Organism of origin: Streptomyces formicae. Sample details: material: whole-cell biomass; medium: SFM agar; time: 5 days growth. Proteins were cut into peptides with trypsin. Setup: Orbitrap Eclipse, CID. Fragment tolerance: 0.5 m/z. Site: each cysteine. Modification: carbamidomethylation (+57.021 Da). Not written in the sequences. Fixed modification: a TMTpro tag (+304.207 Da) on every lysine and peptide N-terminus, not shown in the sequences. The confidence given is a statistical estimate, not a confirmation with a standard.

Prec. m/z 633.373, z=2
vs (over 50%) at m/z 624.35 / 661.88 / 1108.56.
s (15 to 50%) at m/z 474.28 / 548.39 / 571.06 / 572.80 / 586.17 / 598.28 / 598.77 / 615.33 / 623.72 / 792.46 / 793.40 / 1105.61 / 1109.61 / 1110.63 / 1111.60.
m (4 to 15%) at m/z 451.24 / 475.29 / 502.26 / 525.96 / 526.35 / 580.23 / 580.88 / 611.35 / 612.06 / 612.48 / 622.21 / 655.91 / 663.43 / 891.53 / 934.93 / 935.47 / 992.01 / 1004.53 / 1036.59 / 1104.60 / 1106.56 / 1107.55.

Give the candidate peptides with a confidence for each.
STVAEVISR
P(correct): 0.95

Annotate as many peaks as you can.
474.28  y4
624.35  p-H2O^2
663.43  b4
792.46  b5
891.53  b6
1004.53  b7

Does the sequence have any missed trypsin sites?
The peptide contains none.